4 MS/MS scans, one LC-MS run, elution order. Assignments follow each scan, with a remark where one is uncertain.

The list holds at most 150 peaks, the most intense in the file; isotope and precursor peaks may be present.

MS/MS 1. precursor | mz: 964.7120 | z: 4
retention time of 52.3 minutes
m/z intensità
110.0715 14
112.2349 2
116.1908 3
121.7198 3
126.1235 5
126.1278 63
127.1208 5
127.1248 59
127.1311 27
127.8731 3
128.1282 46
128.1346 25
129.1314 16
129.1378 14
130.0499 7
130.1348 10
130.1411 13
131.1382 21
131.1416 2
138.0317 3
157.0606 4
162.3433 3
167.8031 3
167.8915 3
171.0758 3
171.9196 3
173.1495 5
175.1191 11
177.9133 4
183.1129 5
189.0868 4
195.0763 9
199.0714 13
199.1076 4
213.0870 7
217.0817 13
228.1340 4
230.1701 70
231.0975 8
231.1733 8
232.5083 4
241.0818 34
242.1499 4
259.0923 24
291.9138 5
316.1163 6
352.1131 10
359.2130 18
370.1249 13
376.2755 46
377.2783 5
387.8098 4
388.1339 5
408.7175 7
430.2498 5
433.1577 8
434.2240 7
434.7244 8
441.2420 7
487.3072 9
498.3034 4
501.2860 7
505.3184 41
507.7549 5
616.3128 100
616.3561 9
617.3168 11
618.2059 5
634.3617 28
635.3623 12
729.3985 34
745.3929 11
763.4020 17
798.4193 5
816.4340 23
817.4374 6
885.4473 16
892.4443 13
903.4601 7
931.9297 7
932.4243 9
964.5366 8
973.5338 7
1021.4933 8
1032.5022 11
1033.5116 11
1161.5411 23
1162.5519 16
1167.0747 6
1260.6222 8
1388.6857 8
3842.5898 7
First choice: [TMT6plex]-EAADISSEEVQISK[TMT6plex]EEGGEEEEEEEEEK[TMT6plex] picked at isotope +1
Confidence: 99%
Mods: a TMT 6/10/11-plex tag on the N-terminus, a TMT 6/10/11-plex tag on K14 and a TMT 6/10/11-plex tag on K28 | Measured neutral mass: 3854.819 Da (M+1 peak) | Stretches of unproven order: I12-K14, E15-E22
Matched peaks: y1 +K[TMT6plex] = 376.2755, y2 +E = 505.3184, y3 +E = 634.3617, y4 +E = 763.4020, y5 +E = 892.4443, y6 +E = 1021.4933, b1 +[TMT6plex]-E = 359.2130, b2 +A = 430.2498, b3 +A = 501.2860, b4 +D = 616.3128, b5 +I = 729.3985, b6 +S = 816.4340, b7 +S = 903.4601, b8 +E = 1032.5022, b9 +E = 1161.5411, b10 +V = 1260.6222, b11 +Q = 1388.6857, b14^2 +ISK[TMT6plex] = 973.5338, y2-18 = 487.3072, y3-18 = 616.3561, y4-18 = 745.3929, b6-18 = 798.4193, b7-18 = 885.4473, internal-SE-28 = 189.0868, internal-SE-18 = 199.0714, internal-SE = 217.0817, internal-VQ = 228.1340, internal-EE-28 = 231.0975, internal-EE-18 = 241.0818, internal-QI = 242.1499, internal-EE = 259.0923, internal-EEG = 316.1163, internal-EEE-18 = 370.1249, internal-EEE = 388.1339, internal-SSEE = 433.1577, whole tag = 230.1701, reporter ion = 126.1235, reporter ion = 126.1278, reporter ion = 127.1208, reporter ion = 127.1248, reporter ion = 127.1311, reporter ion = 128.1282, reporter ion = 128.1346, reporter ion = 129.1314, reporter ion = 129.1378, reporter ion = 130.1348, reporter ion = 130.1411, reporter ion = 131.1382, reporter ion = 131.1416, whole tag iso1 = 231.1733, y1 iso1 = 377.2783, b4 iso1 = 617.3168, y3 iso1 = 635.3623, b6 iso1 = 817.4374, b8 iso1 = 1033.5116, b9 iso1 = 1162.5519

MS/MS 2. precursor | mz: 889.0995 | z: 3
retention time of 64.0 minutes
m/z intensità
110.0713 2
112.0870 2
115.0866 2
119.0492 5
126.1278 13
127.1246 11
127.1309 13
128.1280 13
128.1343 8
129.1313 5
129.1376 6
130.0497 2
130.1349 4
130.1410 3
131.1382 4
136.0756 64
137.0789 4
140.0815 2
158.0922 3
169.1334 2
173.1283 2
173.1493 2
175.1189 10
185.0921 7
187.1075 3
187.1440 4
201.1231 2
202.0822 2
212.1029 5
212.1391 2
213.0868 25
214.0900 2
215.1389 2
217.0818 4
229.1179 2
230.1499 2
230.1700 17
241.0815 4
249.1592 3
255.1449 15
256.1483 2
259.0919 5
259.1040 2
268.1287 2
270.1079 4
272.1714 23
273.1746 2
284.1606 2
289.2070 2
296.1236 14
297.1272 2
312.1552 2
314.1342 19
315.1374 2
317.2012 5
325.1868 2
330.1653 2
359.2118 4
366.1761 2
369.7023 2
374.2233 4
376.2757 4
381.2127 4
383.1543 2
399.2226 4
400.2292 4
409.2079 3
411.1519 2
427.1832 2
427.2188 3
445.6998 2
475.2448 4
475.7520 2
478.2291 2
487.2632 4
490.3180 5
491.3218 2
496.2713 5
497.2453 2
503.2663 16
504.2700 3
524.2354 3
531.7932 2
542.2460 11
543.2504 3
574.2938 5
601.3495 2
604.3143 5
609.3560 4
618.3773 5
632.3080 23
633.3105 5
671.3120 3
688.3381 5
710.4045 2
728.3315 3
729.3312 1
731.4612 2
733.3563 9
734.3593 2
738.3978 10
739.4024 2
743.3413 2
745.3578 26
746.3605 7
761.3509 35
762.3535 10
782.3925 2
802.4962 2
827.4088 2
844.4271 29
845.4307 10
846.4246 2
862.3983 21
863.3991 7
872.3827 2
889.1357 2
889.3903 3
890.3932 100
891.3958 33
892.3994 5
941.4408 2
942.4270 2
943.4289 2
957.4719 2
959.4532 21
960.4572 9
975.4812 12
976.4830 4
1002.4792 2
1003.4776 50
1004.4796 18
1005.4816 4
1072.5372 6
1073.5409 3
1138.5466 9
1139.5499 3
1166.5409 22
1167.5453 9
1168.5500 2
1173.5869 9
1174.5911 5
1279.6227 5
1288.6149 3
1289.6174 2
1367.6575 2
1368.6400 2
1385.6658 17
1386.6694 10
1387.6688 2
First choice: [TMT6plex]-SGEEEELYLPDTIDVGNSSQPR picked at isotope +1
Confidence: 99%
Mods: a TMT 6/10/11-plex tag on the N-terminus | Measured neutral mass: 2664.277 Da (M+1 peak) | Stretches of unproven order: E6-L7
Matched peaks: y1 +R = 175.1189, y2 +P = 272.1714, y3 +Q = 400.2292, y4 +S = 487.2632, y5 +S = 574.2938, y6 +N = 688.3381, y7 +G = 745.3578, y8 +V = 844.4271, y9 +D = 959.4532, y10 +I = 1072.5372, y11 +T = 1173.5869, y12 +D = 1288.6149, y13 +P = 1385.6658, b1 +[TMT6plex]-S = 317.2012, b2 +G = 374.2233, b3 +E = 503.2663, b4 +E = 632.3080, b5 +E = 761.3509, b7 +EL = 1003.4776, b8 +Y = 1166.5409, b9 +L = 1279.6227, y1-17 = 158.0922, y2-17 = 255.1449, y6-17 = 671.3120, y7-17 = 728.3315, y9-18 = 941.4408, y9-17 = 942.4270, y13-18 = 1367.6575, y13-17 = 1368.6400, b5-18 = 743.3413, b6-18 = 872.3827, a1 = 289.2070, a4 = 604.3143, a5 = 733.3563, a7 = 975.4812, a8 = 1138.5466, internal-PD-28 = 185.0921, internal-TI-28 = 187.1440, internal-ID-28 = 201.1231, internal-NS = 202.0822, internal-PD = 213.0868, internal-TI = 215.1389, internal-DT = 217.0818, internal-ID = 229.1179, internal-EE-18 = 241.0815, internal-EE = 259.0919, internal-GNS = 259.1040, internal-PDT-18 = 296.1236, internal-DTI-18 = 312.1552, internal-PDT = 314.1342, internal-DTI = 330.1653, internal-LPDT = 427.2188, internal-PDTID = 542.2460, immonium R-17 = 112.0870, immonium Y = 136.0756, whole tag = 230.1700, reporter ion = 126.1278, reporter ion = 127.1246, reporter ion = 127.1309, reporter ion = 128.1280, reporter ion = 128.1343, reporter ion = 129.1313, reporter ion = 129.1376, reporter ion = 130.1349, reporter ion = 130.1410, reporter ion = 131.1382, immonium Y iso1 = 137.0789, internal-PD iso1 = 214.0900, y2-17 iso1 = 256.1483, y2 iso1 = 273.1746, internal-PDT-18 iso1 = 297.1272, internal-PDT iso1 = 315.1374, b3 iso1 = 504.2700, internal-PDTID iso1 = 543.2504, b4 iso1 = 633.3105, y7-17 iso1 = 729.3312, a5 iso1 = 734.3593, y7 iso1 = 746.3605, b5 iso1 = 762.3535, y8 iso1 = 845.4307, y9-17 iso1 = 943.4289, y9 iso1 = 960.4572, a7 iso1 = 976.4830, b7 iso1 = 1004.4796, b7 iso2 = 1005.4816, y10 iso1 = 1073.5409, a8 iso1 = 1139.5499, b8 iso1 = 1167.5453, b8 iso2 = 1168.5500, y11 iso1 = 1174.5911, y12 iso1 = 1289.6174, y13 iso1 = 1386.6694, y13 iso2 = 1387.6688

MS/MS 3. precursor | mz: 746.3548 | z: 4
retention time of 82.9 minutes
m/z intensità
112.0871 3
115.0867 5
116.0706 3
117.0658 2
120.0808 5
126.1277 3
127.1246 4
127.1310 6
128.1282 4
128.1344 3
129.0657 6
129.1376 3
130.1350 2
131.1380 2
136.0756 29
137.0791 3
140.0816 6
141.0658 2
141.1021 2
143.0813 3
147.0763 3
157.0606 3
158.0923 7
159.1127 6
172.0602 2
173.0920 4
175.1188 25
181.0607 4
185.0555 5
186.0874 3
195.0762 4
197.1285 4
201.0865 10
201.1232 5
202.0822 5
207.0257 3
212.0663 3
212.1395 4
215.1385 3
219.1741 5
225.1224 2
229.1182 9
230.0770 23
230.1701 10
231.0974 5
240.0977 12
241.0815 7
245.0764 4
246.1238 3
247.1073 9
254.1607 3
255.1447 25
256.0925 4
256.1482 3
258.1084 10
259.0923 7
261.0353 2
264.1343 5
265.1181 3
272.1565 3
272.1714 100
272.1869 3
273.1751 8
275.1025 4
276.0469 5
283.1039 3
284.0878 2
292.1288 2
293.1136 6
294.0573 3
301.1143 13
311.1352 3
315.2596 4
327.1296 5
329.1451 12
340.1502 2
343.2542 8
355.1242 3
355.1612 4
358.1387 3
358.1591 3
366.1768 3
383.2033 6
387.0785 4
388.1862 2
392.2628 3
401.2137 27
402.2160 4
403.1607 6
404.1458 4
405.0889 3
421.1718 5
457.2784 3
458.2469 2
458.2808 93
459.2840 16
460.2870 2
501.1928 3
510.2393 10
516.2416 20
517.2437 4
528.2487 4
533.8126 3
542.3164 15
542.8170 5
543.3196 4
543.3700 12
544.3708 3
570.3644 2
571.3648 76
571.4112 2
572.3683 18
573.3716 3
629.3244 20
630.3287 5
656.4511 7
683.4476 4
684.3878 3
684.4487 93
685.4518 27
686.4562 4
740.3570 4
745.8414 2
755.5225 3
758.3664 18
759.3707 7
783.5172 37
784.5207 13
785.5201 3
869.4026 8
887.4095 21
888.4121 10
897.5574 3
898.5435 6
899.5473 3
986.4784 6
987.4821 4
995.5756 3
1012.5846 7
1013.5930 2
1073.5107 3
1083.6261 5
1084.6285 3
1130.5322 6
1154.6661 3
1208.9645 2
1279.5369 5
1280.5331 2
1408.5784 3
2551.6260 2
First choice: [+229.1629]-IDILVN[+0.9840]NAAEQYEC[+45.9877]GSVEEIDEPR
Confidence: 55%
Competing matches: [+229.1629]-IDILVNN[+0.9840]AAEQYEC[+45.9877]GSVEEIDEPR (confidence 30%)
Measured neutral mass: 2981.390 Da
Matched peaks (top candidate): y1 +R = 175.1188, y2 +P = 272.1714, y3 +E = 401.2137, y4 +D = 516.2416, y5 +I = 629.3244, y6 +E = 758.3664, y7 +E = 887.4095, y8 +V = 986.4784, y9 +S = 1073.5107, y10 +G = 1130.5322, y11 +C[+45.9877] = 1279.5369, y12 +E = 1408.5784, b1 +[+229.1629]-I = 343.2542, b2 +D = 458.2808, b3 +I = 571.3648, b4 +L = 684.4487, b5 +V = 783.5172, b6 +N[+0.9840] = 898.5435, b7 +N = 1012.5846, b8 +A = 1083.6261, b9 +A = 1154.6661, y1-17 = 158.0923, y2-18 = 254.1607, y2-17 = 255.1447, y3-18 = 383.2033, y6-18 = 740.3570, y7-18 = 869.4026, y9-18^2 = 528.2487, a1 = 315.2596, a3 = 543.3700, a4 = 656.4511, a5 = 755.5225, internal-AA-28 = 115.0867, internal-AA = 143.0813, internal-AE-28 = 173.0920, internal-NA = 186.0874, internal-AE = 201.0865, internal-DI-28 = 201.1232, internal-N[+0.9840]N-28 = 202.0822, internal-C[+45.9877]G = 207.0257, internal-DI = 229.1182, internal-N[+0.9840]N = 230.0770, internal-EE-28 = 231.0974, internal-EQ-18 = 240.0977, internal-EE-18 = 241.0815, internal-DE = 245.0764, internal-EQ = 258.1084, internal-EE = 259.0923, internal-QY-28 = 264.1343, internal-YE-28 = 265.1181, internal-YE-18 = 275.1025, internal-C[+45.9877]GS-18 = 276.0469, internal-QY = 292.1288, internal-YE = 293.1136, internal-C[+45.9877]GS = 294.0573, internal-N[+0.9840]NA = 301.1143, internal-VN[+0.9840]N = 329.1451, internal-VEE-18 = 340.1502, internal-VEE = 358.1591, internal-EQY-18 = 403.1607, internal-EQY = 421.1718, immonium R-17 = 112.0871, immonium Y = 136.0756, whole tag = 230.1701, reporter ion = 126.1277, reporter ion = 127.1246, reporter ion = 127.1310, reporter ion = 128.1282, reporter ion = 128.1344, reporter ion = 129.1376, reporter ion = 130.1350, reporter ion = 131.1380, immonium Y iso1 = 137.0791, y2-17 iso1 = 256.1482, y2 iso1 = 273.1751, y3 iso1 = 402.2160, b2 iso1 = 459.2840, b2 iso2 = 460.2870, y4 iso1 = 517.2437, a3 iso1 = 544.3708, b3 iso1 = 572.3683, b3 iso2 = 573.3716, y5 iso1 = 630.3287, b4 iso1 = 685.4518, b4 iso2 = 686.4562, y6 iso1 = 759.3707, b5 iso1 = 784.5207, b5 iso2 = 785.5201, y7 iso1 = 888.4121, b6 iso1 = 899.5473, y8 iso1 = 987.4821, b7 iso1 = 1013.5930, b8 iso1 = 1084.6285, y11 iso1 = 1280.5331

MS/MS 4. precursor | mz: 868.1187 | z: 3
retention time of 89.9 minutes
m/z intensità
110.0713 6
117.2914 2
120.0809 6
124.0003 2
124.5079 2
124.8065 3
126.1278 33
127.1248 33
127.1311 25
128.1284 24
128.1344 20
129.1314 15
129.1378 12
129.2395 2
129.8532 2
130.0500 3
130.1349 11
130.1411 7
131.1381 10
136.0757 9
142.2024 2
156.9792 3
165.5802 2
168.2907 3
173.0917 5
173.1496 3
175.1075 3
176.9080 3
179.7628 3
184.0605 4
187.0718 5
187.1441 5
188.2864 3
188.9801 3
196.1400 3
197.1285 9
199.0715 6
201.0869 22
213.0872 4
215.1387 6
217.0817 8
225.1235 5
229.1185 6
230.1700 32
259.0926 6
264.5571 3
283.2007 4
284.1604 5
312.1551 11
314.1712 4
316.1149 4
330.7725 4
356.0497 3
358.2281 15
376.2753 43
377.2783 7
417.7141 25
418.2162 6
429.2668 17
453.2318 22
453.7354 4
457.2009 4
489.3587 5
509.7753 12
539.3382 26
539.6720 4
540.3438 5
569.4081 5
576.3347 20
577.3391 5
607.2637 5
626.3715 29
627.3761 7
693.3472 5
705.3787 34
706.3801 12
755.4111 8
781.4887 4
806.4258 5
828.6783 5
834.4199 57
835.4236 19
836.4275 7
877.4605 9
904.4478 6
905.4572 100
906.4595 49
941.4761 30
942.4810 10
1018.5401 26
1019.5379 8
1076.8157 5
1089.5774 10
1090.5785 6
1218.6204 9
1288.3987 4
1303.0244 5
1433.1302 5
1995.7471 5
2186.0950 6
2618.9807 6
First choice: [TMT6plex]-QAFEEAIAELDTLGEESYK[TMT6plex] picked at isotope +1
Confidence: 99%
Mods: a TMT 6/10/11-plex tag on the N-terminus and a TMT 6/10/11-plex tag on K19 | Measured neutral mass: 2601.334 Da (M+1 peak) | Stretches of unproven order: L10-L13, G14-E15
Matched peaks: y1 +K[TMT6plex] = 376.2753, y2 +Y = 539.3382, y3 +S = 626.3715, y4 +E = 755.4111, y6 +GE = 941.4761, b1 +[TMT6plex]-Q = 358.2281, b2 +A = 429.2668, b3 +F = 576.3347, b4 +E = 705.3787, b5 +E = 834.4199, b6 +A = 905.4572, b7 +I = 1018.5401, b8 +A = 1089.5774, b9 +E = 1218.6204, a5 = 806.4258, a6 = 877.4605, internal-EA-28 = 173.0917, internal-GE = 187.0718, internal-TL-28 = 187.1441, internal-TL-18 = 197.1285, internal-DT-18 = 199.0715, internal-EA = 201.0869, internal-TL = 215.1387, internal-DT = 217.0817, internal-LD = 229.1185, internal-EE = 259.0926, internal-EAI = 314.1712, internal-GEE = 316.1149, immonium F = 120.0809, immonium Y = 136.0757, whole tag = 230.1700, reporter ion = 126.1278, reporter ion = 127.1248, reporter ion = 127.1311, reporter ion = 128.1284, reporter ion = 128.1344, reporter ion = 129.1314, reporter ion = 129.1378, reporter ion = 130.1349, reporter ion = 130.1411, reporter ion = 131.1381, y1 iso1 = 377.2783, y2 iso1 = 540.3438, b3 iso1 = 577.3391, y3 iso1 = 627.3761, b4 iso1 = 706.3801, b5 iso1 = 835.4236, b5 iso2 = 836.4275, b6 iso1 = 906.4595, y6 iso1 = 942.4810, b7 iso1 = 1019.5379, b8 iso1 = 1090.5785

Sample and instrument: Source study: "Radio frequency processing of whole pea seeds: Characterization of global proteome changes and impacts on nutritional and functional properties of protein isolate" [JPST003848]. Biological source: Lathyrus oleraceus subsp. oleraceus. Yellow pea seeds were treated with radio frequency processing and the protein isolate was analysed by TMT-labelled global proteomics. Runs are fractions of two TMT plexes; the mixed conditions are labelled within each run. Sample conditions: material: seed protein isolate. enzyme=trypsin. Instrument: Q Exactive, HCD.